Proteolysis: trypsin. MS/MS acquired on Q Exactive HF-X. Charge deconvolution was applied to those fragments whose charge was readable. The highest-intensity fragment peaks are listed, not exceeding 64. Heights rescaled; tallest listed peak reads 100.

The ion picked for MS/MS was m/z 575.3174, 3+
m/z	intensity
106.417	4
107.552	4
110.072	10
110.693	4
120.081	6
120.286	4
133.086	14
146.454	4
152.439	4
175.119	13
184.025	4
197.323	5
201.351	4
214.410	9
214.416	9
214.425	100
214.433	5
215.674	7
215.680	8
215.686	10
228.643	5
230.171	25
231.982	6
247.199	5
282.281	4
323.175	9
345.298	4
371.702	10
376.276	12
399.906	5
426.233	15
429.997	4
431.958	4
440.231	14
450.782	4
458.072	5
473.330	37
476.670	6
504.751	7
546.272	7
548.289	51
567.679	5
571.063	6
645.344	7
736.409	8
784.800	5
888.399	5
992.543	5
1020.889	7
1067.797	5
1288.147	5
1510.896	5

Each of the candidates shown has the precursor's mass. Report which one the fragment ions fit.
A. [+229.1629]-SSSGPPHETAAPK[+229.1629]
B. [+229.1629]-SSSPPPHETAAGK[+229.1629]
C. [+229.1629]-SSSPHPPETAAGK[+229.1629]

Chosen: A ([+229.1629]-SSSGPPHETAAPK[+229.1629]). Ion types: b and y; matched: 6 for A, 1 for B and 1 for C.

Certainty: almost certain
Identified fragments: 548.289 (b4) | 473.330 (y2) | 230.171 (whole tag) | 440.231 (b7 2+) | 376.276 (y1) | 110.072 (immonium H) | 546.272 (b9-H2O 2+) | 645.344 (b5) | 504.751 (b8 2+)